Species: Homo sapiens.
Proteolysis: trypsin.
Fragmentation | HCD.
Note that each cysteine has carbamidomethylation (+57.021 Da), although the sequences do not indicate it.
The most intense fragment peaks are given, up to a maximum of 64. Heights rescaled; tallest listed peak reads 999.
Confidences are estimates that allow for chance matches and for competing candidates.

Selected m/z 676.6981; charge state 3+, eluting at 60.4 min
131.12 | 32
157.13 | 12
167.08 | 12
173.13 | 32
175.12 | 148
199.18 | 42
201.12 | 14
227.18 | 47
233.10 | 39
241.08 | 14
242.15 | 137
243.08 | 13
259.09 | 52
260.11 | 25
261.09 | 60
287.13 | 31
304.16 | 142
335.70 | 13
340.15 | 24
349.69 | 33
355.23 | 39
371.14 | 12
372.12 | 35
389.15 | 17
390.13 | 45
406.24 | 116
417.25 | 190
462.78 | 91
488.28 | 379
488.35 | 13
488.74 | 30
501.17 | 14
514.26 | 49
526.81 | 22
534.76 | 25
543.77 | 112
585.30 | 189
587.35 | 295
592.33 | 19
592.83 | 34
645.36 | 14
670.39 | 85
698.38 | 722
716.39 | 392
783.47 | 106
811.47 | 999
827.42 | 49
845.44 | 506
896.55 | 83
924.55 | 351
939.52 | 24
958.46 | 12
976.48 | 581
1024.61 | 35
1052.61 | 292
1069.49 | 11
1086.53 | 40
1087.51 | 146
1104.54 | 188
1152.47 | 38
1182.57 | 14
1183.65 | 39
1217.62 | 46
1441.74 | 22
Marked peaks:
y1: 175.12
internal-IL-28: 199.18
internal-IL: 227.18
internal-ME-28: 233.10
internal-EE-18: 241.08
internal-LQ: 242.15
internal-ME-18: 243.08
internal-EE: 259.09
internal-QM: 260.11
internal-ME: 261.09
y2-17: 287.13
y2: 304.16
b6(2+): 349.69
internal-LLQ: 355.23
internal-MEE-18: 372.12
internal-MEE: 390.13
b7(2+): 406.24
y3: 417.25
b8(2+): 462.78
y4: 488.28
y8(2+): 488.74
b4: 514.26
b9(2+): 526.81
y9-18(2+): 543.77
b5: 585.30
y5: 587.35
b10(2+): 592.33
a6: 670.39
b6: 698.38
y6: 716.39
a7: 783.47
b7: 811.47
y7-18: 827.42
y7: 845.44
a8: 896.55
b8: 924.55
y8-18: 958.46
y8: 976.48
a9: 1024.61
b9: 1052.61
y9-18: 1086.53
y9-17: 1087.51
y9: 1104.54
b10: 1183.65
y10: 1217.62
b12: 1441.74
Peptide call: DRIEAILLQMEEVAIER (99%)
Molecular formula: C87H150N24O29S
Theoretical neutral mass: 2027.0721 Da
Explained intensity: 95%
Protein match: Caspase recruitment domain-containing protein 9 (CARD9, Q9H257)
Residues the ladder does not order: D1-E4